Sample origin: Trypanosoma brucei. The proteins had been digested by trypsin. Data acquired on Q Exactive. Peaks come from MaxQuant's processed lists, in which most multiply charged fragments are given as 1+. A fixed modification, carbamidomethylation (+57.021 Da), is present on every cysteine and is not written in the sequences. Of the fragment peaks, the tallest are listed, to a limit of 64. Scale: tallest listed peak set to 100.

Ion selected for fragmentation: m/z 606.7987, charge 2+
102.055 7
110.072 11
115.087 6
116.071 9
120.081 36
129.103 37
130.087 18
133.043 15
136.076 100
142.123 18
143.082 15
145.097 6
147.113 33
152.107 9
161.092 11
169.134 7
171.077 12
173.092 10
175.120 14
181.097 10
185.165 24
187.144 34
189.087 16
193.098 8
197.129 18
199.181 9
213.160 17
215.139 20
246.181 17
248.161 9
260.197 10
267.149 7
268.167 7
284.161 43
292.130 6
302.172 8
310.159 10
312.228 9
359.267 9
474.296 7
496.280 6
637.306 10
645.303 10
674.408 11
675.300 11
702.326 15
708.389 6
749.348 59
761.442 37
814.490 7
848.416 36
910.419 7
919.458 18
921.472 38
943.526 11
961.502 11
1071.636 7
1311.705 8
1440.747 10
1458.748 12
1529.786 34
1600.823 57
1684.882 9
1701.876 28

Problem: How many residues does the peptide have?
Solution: A total of 11 residues.

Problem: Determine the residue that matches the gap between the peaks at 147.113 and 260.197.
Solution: Delta = 113.084; match: leucine or isoleucine (L/I) (residue mass 113.084).

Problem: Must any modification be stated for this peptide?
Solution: No, none.

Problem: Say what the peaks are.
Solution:
147.113,y1
260.197,y2
359.267,y3
474.296,y4
674.408,y6
761.442,y7
921.472,y8
292.130,b3
129.103,y1-H2O
130.087,y1-NH3
133.043,Imm-C(cam)
136.076,Imm-Y

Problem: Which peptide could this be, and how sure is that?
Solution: AGYCSTVDVLK
Match probability: 99%

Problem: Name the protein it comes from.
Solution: Aminopeptidase (Tb11.02.1070, Q386F5), residues 585 to 595.

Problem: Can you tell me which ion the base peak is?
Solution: The identity of the m/z 136.076 peak is Imm-Y: the immonium ion of tyrosine.